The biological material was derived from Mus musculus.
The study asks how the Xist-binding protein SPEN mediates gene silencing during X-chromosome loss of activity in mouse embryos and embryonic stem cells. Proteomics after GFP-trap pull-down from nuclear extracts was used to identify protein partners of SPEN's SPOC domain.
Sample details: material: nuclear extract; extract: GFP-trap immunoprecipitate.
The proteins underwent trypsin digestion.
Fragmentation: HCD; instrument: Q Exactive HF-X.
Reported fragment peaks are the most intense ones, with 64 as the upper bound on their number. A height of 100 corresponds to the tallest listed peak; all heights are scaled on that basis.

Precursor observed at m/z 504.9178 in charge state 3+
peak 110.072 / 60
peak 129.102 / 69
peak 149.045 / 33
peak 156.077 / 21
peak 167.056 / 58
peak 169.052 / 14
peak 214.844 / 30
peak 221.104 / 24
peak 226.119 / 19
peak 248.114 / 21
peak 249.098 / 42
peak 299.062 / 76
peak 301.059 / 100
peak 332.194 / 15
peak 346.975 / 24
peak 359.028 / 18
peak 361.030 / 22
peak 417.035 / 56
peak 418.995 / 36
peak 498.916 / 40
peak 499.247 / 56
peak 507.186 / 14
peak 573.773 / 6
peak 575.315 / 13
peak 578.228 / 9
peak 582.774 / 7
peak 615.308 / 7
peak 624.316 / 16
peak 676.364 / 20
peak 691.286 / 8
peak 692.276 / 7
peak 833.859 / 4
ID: QHEEANKTKDQGK (probable)
Molecular formula: C61H101N21O24
Monoisotopic mass: 1511.7328 Da
Backbone bonds with an ion: 4 of 12
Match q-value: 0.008
Taxon: Mus musculus
Precursor neutral mass: 1511.732 Da
Residues the ladder does not order: Q1-H2, E3-K7, K9-D10, Q11-K13
Ions assigned: 110.07 [imm. H]; 129.10 [y1-H2O]; 248.11 [b2-H2O]; 249.10 [b2-NH3]; 332.19 [y3]; 498.92 [precursor-H2O+++]; 499.25 [precursor-NH3+++]; 507.19 [b4-NH3]; 575.32 [y5]; 578.23 [b5-NH3]; 582.77 [b10-NH3++]; 615.31 [y11-H2O++]; 624.32 [y11++]; 676.36 [y6]; 691.29 [b6-H2O]; 692.28 [b6-NH3]